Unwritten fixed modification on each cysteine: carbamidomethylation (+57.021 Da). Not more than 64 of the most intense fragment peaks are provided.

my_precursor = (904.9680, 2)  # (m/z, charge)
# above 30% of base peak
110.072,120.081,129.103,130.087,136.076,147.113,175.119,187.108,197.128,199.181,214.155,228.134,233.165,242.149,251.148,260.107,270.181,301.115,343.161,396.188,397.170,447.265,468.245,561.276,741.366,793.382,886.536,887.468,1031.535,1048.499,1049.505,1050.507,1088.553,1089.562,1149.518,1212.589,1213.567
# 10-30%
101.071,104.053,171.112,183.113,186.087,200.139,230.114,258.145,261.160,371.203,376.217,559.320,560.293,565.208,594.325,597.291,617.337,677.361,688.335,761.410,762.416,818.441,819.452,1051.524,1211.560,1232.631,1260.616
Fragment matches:
  147.11 y_1
  376.22 y_3
  447.27 y_4
  594.33 y_5
  741.37 y_6
  242.15 b_2
  129.10 y_1-H2O
  130.09 y_1-NH3
  258.15 y_2-NH3
  677.36 y_6-CH4SO
  396.19 b_4-H2O
  397.17 b_4-NH3
  597.29 b_6-NH3
  1051.52 b_10-NH3
  101.07 a_1
  214.16 a_2
  104.05 immonium M
  120.08 immonium F
Candidate peptides: {"QLGDVTQVQVM(ox)FATQK": "90%"}
Mods: oxidation on M11
Matched intensity: 28%
Bonds covered: 6 of 15
Source protein: P-type Zn(2+) transporter (VC_1033, Q9KT72)
Residues: 97-112
Protein's organism: Vibrio cholerae
Observed mass: 1807.921 Da
Order taken from the database: Q1-L2, G3-V10, T14-Q15

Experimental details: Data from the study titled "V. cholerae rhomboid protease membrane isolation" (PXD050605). The sample was sourced from Vibrio cholerae O1 biovar El Tor str. N16961. Experimental condition: strain: N16961; material: membrane fraction; fraction: gel band 10. The protein sample was treated with trypsin for digestion. MS instrument: Orbitrap Fusion Lumos.